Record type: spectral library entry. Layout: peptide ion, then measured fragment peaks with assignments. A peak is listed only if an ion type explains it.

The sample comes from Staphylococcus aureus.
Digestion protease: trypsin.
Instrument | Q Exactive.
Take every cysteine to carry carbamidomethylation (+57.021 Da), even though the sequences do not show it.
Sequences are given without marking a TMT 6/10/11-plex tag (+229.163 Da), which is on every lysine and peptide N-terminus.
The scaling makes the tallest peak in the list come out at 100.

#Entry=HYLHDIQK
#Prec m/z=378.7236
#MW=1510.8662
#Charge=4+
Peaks
picco 101.071: 13 immonium Q; picco 110.071: 100 immonium H; picco 136.076: 21 immonium Y;
picco 225.098: 2 int HD-CO; picco 230.170: 39 tag ion; picco 253.093: 40 int HD;
picco 339.234: 38 a1; picco 359.249: 2 y1-NH3; picco 366.177: 9 int LHD;
picco 367.229: 11 b1; picco 376.275: 62 y1; picco 414.213: 3 int YLH;
picco 486.323: 8 y2-H2O; picco 487.307: 59 y2-NH3; picco 504.334: 26 y2;
picco 529.240: 4 int YLHD; picco 530.292: 52 b2; picco 615.380: 12 a3;
picco 617.417: 2 y3; picco 643.375: 72 b3; picco 715.418: 3 y4-NH3;
picco 732.444: 3 y4; picco 752.440: 45 a4; picco 780.435: 31 b4;
picco 852.477: 3 y5-NH3; picco 877.450: 2 b5-H2O; picco 895.461: 73 b5
Probability correct: 99%

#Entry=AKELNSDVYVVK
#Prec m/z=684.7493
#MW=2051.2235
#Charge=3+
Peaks
picco 136.076: 6 immonium Y; picco 230.170: 17 tag ion; picco 235.144: 4 int VY-CO;
picco 263.139: 3 int VY; picco 273.212: 1 a1; picco 301.207: 2 b1;
picco 376.276: 23 y1; picco 475.344: 30 y2; picco 574.412: 19 y3;
picco 630.469: 1 a2; picco 658.463: 2 b2; picco 678.744: 2 precursor-H2O^3;
picco 737.475: 21 y4; picco 759.512: 5 a3; picco 787.508: 13 b3;
picco 836.544: 10 y5; picco 872.597: 3 a4; picco 900.591: 6 b4;
picco 951.571: 3 y6; picco 986.640: 3 a5; picco 1014.635: 11 b5;
picco 1038.603: 3 y7; picco 1073.672: 3 a6; picco 1101.667: 4 b6;
picco 1152.646: 3 y8; picco 1198.682: 3 b7-H2O; picco 1216.693: 100 b7;
picco 1265.730: 1 y9; picco 1287.767: 5 a8; picco 1315.762: 27 b8;
picco 1450.831: 5 a9; picco 1478.825: 21 b9; picco 1549.897: 1 a10;
picco 1577.893: 8 b10; picco 1676.961: 2 b11; picco 1752.031: 1 y11
Probability correct: 99%